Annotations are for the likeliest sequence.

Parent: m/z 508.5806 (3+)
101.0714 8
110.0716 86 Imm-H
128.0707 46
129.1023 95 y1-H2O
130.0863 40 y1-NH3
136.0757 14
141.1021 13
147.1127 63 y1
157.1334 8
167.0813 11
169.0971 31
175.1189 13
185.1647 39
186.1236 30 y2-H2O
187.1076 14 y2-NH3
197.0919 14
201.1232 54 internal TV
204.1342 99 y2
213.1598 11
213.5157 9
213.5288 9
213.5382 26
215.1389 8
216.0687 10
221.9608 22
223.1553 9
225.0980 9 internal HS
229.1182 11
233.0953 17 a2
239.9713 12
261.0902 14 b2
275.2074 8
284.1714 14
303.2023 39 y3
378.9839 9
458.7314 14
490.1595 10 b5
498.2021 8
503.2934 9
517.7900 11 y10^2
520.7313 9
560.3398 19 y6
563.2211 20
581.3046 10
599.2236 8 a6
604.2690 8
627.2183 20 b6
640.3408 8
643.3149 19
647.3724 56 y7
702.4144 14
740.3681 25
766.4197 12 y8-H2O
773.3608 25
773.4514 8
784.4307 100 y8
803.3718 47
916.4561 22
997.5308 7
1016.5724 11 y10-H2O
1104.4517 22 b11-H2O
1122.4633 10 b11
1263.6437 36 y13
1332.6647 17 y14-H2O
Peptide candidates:
1) [Acetyl]-MSGGDHIHSGTVVGK [high]
Chemical formula: C63H102N20O22S
Share of listed intensity explained: 59%
Backbone bonds with an ion: 10 of 14
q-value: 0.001
Measured neutral mass: 1522.720 Da

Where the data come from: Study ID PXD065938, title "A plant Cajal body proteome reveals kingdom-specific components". The sample derives from Nicotiana benthamiana. The sample: material: leaf; extract: streptavidin-enriched biotinylated proteins; treatment: biotin labelling; method: Q Exactive HF, top7; pooled peak list. Protease used: trypsin. Charge deconvolution was applied to those fragments whose charge was readable.